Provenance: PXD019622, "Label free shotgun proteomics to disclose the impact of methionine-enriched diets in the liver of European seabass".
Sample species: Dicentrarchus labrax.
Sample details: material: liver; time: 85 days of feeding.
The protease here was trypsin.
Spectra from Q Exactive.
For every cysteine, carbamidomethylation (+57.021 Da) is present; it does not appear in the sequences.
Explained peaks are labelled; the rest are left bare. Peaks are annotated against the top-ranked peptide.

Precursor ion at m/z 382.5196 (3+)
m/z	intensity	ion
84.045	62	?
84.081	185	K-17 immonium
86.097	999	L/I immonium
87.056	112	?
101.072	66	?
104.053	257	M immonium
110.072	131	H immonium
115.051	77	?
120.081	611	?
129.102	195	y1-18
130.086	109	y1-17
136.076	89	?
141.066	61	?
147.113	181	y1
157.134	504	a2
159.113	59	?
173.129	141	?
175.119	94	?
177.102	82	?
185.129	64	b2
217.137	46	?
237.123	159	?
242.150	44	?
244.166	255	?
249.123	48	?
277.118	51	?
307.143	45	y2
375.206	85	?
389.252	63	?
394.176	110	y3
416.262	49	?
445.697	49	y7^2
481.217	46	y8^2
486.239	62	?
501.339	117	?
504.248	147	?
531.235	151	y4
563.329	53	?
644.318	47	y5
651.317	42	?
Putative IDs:
#1 AIADMLHSCK: secure
Modified residues: only the fixed ones
Matched intensity: 53%
Precursor neutral mass: 1144.537 Da
Stretches of unproven order: A1-I2, D4-M5